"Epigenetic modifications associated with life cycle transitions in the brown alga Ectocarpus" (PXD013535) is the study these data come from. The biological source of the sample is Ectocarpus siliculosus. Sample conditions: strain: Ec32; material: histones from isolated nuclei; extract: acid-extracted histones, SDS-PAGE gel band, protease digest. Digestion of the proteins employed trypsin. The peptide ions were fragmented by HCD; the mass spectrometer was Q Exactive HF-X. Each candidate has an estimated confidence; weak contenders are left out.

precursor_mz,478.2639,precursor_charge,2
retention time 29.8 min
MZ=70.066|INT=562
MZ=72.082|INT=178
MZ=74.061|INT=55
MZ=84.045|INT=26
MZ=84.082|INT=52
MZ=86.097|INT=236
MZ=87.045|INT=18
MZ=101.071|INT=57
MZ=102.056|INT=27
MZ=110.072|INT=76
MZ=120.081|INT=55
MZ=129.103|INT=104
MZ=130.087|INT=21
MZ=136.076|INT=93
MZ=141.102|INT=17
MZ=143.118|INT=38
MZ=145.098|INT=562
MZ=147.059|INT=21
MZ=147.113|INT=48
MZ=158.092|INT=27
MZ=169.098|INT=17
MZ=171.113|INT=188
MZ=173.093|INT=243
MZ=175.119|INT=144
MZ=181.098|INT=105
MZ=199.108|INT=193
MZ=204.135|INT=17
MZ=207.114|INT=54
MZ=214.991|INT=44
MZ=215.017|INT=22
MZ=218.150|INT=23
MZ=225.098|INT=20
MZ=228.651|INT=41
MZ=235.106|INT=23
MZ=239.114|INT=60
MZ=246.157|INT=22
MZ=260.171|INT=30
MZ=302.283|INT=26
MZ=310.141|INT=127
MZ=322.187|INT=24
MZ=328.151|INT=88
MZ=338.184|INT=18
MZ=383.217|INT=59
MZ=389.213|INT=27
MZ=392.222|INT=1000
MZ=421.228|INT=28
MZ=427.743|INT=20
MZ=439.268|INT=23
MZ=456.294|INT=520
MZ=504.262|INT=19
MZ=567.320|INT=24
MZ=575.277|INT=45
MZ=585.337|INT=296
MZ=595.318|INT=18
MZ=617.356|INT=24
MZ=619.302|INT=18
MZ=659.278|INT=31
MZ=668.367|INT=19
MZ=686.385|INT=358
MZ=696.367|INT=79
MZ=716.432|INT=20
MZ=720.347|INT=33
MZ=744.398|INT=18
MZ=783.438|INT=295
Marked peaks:
mz,ion
175.119,y1
246.157,y2
456.294,y4
228.651,y4 2+
585.337,y5
686.385,y6
783.438,y7
392.222,y7 2+
427.743,y8 2+
173.093,b2
158.092,y1-NH3
439.268,y4-NH3
567.320,y5-H2O
383.217,y7-H2O 2+
74.061,a1
145.098,a2
141.102,internal-AP-CO
169.098,internal-AP
171.113,internal-PT-CO
181.098,internal-PT-H2O
199.108,internal-PT
310.141,internal-PTE-H2O
328.151,internal-PTE
70.066,immonium P
84.045,immonium E-H2O
86.097,immonium L/I
102.056,immonium E
What it could be:
  TAPTEPLAR (very strong, 99%)
Matched intensity: 78%
Bonds covered: 7 of 8
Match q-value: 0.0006
Observed mass: 954.513 Da
Order taken from the database: P6-L7